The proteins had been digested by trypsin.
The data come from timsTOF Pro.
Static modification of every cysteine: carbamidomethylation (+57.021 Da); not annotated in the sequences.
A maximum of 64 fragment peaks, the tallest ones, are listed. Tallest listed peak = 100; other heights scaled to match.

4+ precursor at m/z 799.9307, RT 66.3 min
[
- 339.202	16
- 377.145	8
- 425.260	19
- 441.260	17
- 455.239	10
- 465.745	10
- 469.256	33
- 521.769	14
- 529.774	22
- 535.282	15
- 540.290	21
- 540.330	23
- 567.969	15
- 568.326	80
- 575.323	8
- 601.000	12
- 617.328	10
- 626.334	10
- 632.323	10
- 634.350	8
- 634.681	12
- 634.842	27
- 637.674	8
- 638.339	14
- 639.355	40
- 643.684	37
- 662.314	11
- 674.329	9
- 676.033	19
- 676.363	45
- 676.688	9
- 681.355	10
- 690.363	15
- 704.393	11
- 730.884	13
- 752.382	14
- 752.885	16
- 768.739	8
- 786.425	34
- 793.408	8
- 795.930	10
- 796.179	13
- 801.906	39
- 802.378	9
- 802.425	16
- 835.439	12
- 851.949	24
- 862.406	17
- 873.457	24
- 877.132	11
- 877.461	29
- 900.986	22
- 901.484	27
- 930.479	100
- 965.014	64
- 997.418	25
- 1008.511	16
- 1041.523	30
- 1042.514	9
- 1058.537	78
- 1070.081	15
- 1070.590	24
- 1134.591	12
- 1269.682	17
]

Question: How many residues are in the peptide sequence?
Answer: 28 amino acid residues.

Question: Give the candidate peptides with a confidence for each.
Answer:
- FIAHVPLDDEKTHVVVQPIQGSFVDHLR, 99%

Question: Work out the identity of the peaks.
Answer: QPI internal (339.202), y_3 (425.260), a_4 (441.260), y_8(2+) (465.745), b_4 (469.256), y_9(2+) (529.774), y_4 (540.290), a_5 (540.330), b_15(3+) (567.969), b_5 (568.326), b_16(3+) (601.000), y_11-17(2+) (626.334), y_11(2+) (634.842), y_5 (639.355), b_17(3+) (643.684), b_18(3+) (676.033), b_18(3+) isotope (676.363), y_12-17(2+) (690.363), b_13(2+) (752.382), b_13(2+) isotope (752.885), y_20(3+) (768.739), y_6 (786.425), b_14-17(2+) (793.408), b_14(2+) (801.906), y_7 (873.457), y_23(3+) (877.132), y_23(3+) isotope (877.461), b_16(2+) (900.986), b_16(2+) isotope (901.484), y_8 (930.479), b_17(2+) (965.014), b_9 (1008.511), y_9-17 (1041.523), y_9 (1058.537), b_19(2+) (1070.081), b_19(2+) isotope (1070.590)